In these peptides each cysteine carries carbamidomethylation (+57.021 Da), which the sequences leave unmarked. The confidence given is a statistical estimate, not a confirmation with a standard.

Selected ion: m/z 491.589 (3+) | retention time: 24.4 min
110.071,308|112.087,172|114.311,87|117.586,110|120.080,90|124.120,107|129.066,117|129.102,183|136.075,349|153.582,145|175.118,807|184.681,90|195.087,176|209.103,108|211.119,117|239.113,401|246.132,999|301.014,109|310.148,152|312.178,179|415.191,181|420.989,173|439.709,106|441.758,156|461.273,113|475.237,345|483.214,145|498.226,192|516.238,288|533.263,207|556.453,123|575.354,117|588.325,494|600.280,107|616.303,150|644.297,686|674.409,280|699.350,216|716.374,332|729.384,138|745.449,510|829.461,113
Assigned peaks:
  175.118 y1 +R
  312.178 y2 +H
  475.237 y3 +Y
  588.325 y4 +L
  716.374 y5 +Q
  829.461 y6 +I
  415.191 b3 +REE
  516.238 b4 +T
  644.297 b5 +Q
  699.350 y5-NH3
  498.226 b4-H2O
  616.303 a5
  110.071 H immonium
  112.087 R-NH3 immonium
  136.075 Y immonium
Peptide: REETQIQLYHR
ID confidence: 99%
PTMs: none
Elemental formula: C63H101N21O20
Bond coverage: 8 of 10
Protein: histidine kinase (NITMOv2_3002, A0A0K2GFP7)
Position in protein: 311-321
Taxon: Nitrospira moscoviensis
Stretches of unproven order: R1-E3

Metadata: The sample under study is from Nitrospira moscoviensis. Conditions of this sample: run type: fraction series; strain: M-1; genome: NZ_CP011801.1; material: cells; medium: NOB mineral salts medium with nitrite; setting: membrane bioreactor, steady state; extract: soluble protein fraction, high pH reversed-phase fractionated; fraction: high pH fraction 8. Proteins were subjected to digestion with trypsin. Acquisition instrument: Q Exactive.